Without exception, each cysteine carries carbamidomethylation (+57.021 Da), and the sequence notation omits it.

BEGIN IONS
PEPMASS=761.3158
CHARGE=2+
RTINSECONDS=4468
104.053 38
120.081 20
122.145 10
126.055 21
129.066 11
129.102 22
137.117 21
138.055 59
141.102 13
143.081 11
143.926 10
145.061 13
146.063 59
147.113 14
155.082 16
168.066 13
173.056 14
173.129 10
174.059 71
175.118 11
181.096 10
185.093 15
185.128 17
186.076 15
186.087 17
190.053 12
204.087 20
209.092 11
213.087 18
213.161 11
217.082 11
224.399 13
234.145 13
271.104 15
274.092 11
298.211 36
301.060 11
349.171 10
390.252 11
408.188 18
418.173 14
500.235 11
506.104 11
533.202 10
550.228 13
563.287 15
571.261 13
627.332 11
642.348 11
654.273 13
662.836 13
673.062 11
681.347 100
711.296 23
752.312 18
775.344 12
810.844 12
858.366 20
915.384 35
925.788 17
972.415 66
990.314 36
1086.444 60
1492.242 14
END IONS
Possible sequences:
#1 SGSGFNGGFGSSMDSK - 99%
Mods: none | Monoisotopic mass: 1520.6202 Da | Precursor error: -2.1 ppm | Protein's organism: Homo sapiens | Residues whose order the peaks leave open: S1-G2, S3-F5, S11-M13
Peak assignments: y10 at 972.415, y11 at 1086.444, imm(M) at 104.053, y9 at 915.384, y7 at 711.296, y1-H2O at 129.102, y8 at 858.366, imm(F) at 120.081, p-H2O^2+ at 752.312, b4-H2O at 271.104, b5-H2O at 418.173, y1 at 147.113, y2 at 234.145, b6 at 550.228, b2 at 145.061, y6 at 654.273, y3 at 349.171, b6-NH3 at 533.202

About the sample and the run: Organism: Homo sapiens. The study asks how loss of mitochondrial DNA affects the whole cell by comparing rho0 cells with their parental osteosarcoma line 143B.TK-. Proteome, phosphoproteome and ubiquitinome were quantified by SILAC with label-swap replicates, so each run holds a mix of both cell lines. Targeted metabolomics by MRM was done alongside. Recorded for this sample: material: cells; strain: 143B.TK- and its rho0 derivative (mixed); method: SILAC labelling, Q Exactive; silac mix: rho0 cells versus parental 143B.TK- cells. Precursors were fragmented using HCD.